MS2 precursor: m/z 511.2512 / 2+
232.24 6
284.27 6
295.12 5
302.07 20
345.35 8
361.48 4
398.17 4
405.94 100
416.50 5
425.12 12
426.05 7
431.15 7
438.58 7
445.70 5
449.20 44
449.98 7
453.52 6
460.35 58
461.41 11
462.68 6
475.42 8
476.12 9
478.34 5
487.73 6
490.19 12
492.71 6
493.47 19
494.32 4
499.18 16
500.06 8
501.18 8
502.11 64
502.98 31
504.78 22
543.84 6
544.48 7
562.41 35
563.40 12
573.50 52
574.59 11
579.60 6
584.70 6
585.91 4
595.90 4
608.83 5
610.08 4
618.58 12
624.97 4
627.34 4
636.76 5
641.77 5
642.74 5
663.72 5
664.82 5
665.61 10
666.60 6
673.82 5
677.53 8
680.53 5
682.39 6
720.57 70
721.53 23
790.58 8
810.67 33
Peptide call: DGEFIDLGR
Reliability: near certain
Elemental formula: C44H68N12O16 | Monoisotopic mass: 1020.4876 Da | Bonds covered: 5 of 8 | Residues whose order the peaks leave open: D1-E3, G8-R9
Ions assigned:
mz,ion
720.57,y6
502.11,p-H2O^2+
460.35,y4
573.50,y5
449.20,b4
562.41,b5
721.53,y6 isotope
302.07,b3
563.40,b5 isotope
574.59,y5 isotope
461.41,y4 isotope
345.35,y3
677.53,b6
790.58,b7
232.24,y2
284.27,b3-H2O

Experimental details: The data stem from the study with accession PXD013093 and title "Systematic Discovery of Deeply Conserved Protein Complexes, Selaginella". Taxon: Selaginella moellendorffii. Sample details: run type: fraction series; material: green tissue; extract: native protein extract, size exclusion chromatography; fraction: SEC fraction 12. Proteins were subjected to digestion with trypsin. The instrument used was Orbitrap Fusion Lumos. Fragments were measured at unit resolution, so match them within 0.5 m/z.